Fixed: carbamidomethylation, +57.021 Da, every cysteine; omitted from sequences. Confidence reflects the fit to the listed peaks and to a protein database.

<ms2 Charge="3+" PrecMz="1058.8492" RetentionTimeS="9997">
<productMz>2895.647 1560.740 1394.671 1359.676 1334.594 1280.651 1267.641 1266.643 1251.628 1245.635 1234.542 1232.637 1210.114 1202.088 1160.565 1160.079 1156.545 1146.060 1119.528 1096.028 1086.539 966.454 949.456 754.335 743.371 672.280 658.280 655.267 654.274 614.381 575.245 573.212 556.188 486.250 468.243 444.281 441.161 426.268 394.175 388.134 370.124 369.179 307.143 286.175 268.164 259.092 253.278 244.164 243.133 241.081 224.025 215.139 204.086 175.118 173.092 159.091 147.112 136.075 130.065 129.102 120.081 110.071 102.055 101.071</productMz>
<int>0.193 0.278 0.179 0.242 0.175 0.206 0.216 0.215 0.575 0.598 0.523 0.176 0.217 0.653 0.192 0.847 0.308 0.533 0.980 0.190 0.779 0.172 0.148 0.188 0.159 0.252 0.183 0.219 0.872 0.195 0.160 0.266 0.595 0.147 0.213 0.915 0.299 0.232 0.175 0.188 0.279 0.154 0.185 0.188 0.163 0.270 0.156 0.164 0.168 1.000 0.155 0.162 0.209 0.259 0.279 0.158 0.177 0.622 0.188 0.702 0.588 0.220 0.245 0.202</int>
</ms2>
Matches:
1. EEEANVVLTGTVEEILNVDPVQHTYSCK at M+1 (confidence 0.90)
Formula: C136H217N35O50S | Theoretical neutral mass: 3172.5234 Da | Source protein: Agrin (AGRN, O00468) | Position in protein: 40-67 | Observed mass: 3173.526 Da (M+1 peak) | Stretches of unproven order: A4-N5, L8-V12, E13-I15, L16-V18, P20-H23, T24-Y25
What each peak is: imm(Q) = 101.071, a1 = 102.055, imm(H) = 110.071, y1-18 = 129.102, imm(Y) = 136.075, y1 = 147.112, internal-LT = 215.139, b2-18 = 241.081, internal-EI = 243.133, b2 = 259.092, y2 = 307.143, b3-18 = 370.124, b3 = 388.134, y3 = 394.175, internal-NVVL = 426.268, b4-18 = 441.161, b5-17 = 556.188, b5 = 573.212, b6-18 = 654.274, y5 = 658.280, b6 = 672.280, y16^2 = 966.454, y9 = 1119.528, y21^2 = 1202.088, y10 = 1234.542, y22^2 = 1251.628, y13 = 1560.740
Likely interfering peptide: TAIEAMAAVFGGTQSLHTNSFDEALGLPTVK, 3+, precursor 1059.54. Ions: b2 = 173.092, b3 = 286.175, y4 = 444.281, b5 = 486.250, y6 = 614.381

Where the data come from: Species sampled: Homo sapiens. Cleaved with trypsin. Fragmentation was carried out by HCD.